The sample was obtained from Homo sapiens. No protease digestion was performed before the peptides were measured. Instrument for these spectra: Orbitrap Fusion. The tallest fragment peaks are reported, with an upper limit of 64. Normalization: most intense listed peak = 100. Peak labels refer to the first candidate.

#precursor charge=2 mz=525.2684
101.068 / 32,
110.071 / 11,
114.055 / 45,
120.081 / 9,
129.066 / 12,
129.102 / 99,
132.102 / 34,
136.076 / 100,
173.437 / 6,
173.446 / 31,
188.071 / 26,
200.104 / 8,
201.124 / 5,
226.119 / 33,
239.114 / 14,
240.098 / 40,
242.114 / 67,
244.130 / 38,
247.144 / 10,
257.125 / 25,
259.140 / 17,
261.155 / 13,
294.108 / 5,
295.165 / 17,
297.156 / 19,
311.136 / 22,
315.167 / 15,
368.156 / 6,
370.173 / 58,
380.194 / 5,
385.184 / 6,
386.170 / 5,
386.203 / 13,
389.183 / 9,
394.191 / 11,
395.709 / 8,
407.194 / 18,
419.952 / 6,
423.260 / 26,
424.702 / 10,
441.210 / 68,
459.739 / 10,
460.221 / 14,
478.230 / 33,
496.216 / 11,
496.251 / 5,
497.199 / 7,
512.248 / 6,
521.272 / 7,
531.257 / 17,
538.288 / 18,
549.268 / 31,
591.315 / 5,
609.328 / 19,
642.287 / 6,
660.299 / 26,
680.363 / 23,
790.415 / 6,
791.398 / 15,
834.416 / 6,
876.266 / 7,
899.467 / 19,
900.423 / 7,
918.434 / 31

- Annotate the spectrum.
  y(1)	132.10
y(2)	295.17
y(3)	423.26
y(4)	538.29
y(5)	609.33
y(6)	680.36
b(1)	114.06
b(2)	242.11
b(3)	370.17
b(4)	441.21
b(5)	512.25
b(8)	918.43
y(5)-H2O	591.32
y(7)-H2O	790.42
y(7)-NH3	791.40
y(7)-H2O²⁺	395.71
y(8)-H2O²⁺	459.74
b(8)-H2O	900.42
internal QA	200.10
internal DK	244.13
internal QQ	257.13
internal ADK	315.17
internal QAAD	386.17
internal AADK	386.20
internal DKY	407.19
internal ADKY	478.23
imm Y	136.08

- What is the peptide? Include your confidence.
  [Acetyl]-AQQAADKYL
P(correct): 99%